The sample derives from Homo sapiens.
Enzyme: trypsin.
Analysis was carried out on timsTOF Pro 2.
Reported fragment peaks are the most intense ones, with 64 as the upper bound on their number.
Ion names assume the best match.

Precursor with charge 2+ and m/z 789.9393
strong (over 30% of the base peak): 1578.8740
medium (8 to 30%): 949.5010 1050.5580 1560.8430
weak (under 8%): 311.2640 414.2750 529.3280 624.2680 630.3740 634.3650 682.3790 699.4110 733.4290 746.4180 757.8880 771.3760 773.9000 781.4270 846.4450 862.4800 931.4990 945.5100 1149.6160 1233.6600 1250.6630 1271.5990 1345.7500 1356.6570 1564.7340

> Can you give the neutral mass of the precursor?
The calculation (m/z − 1.00728) × 2 returns 1577.864 Da.

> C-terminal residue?
Arginine, symbol R.

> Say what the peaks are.
634.37 is y5; 733.43 is y6 +V; 862.48 is y7 +E; 949.50 is y8 +S; 1050.56 is y9 +T; 1149.62 is y10 +V; 1250.66 is y11 +T; 682.38 is y12(2+) +I; 746.42 is y13(2+) +K; 529.33 is b5; 630.37 is b6 +T; 846.45 is b8 +SE; 945.51 is b9 +V; 931.50 is y8-18; 1233.66 is y11-17; 1345.75 is y12-18; 699.41 is b7-18; 781.43 is precursor-17(2+); 1578.87 is precursor

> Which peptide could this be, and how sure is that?
- SKITVTSEVPFSKR | 99%

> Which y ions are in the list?
y5, y6, y7, y8, y9, y10, y11, y12 and y13.

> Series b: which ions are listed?
b5, b6, b8 and b9.